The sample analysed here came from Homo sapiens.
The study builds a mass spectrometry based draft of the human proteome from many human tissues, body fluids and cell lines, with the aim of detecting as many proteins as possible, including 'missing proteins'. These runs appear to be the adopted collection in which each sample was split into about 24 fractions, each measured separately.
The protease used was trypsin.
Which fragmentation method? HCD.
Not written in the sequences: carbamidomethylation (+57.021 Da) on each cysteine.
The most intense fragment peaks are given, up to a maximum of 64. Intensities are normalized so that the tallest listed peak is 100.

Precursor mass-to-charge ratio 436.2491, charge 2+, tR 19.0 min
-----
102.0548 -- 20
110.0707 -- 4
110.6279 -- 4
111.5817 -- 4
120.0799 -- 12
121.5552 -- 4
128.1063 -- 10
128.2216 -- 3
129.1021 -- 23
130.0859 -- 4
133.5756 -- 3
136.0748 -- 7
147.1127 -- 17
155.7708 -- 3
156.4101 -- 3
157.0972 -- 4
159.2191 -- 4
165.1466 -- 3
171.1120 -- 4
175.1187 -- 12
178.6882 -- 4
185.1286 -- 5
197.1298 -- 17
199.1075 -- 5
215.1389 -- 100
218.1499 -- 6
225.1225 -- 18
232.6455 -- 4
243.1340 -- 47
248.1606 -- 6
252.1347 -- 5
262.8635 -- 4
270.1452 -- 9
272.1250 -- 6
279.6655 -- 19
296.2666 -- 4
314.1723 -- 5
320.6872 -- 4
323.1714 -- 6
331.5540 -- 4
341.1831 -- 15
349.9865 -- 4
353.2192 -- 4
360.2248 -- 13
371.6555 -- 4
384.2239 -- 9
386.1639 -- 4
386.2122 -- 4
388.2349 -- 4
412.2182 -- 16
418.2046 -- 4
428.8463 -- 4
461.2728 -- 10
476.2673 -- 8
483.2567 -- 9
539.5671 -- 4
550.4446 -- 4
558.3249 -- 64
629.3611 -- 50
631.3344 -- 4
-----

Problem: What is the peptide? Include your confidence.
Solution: (ac)-SLAPTAAAK (99%)

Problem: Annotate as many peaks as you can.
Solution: 215.1389: a(2); 558.3249: y(6); 629.3611: y(7); 243.1340: b(2); 129.1021: y(1)-H2O; 102.0548: a(1); 279.6655: y(6)^2+; 225.1225: b(2)-H2O; 147.1127: y(1); 412.2182: internal PTAAA; 341.1831: internal APTA; 360.2248: y(4); 461.2728: y(5); 270.1452: internal APT; 218.1499: y(2); 185.1286: internal LA; 199.1075: internal PT; 314.1723: b(3); 252.1347: internal APT-H2O; 130.0859: y(1)-NH3; 171.1120: internal PT-CO

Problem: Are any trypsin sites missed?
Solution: Count: 0.

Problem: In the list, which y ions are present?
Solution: y1, y2, y4, y5, y6 and y7.

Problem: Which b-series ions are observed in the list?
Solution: b2 and b3.

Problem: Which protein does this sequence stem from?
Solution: Inter-alpha-trypsin inhibitor heavy chain H2 (ITIH2, P19823), residues 597 to 605.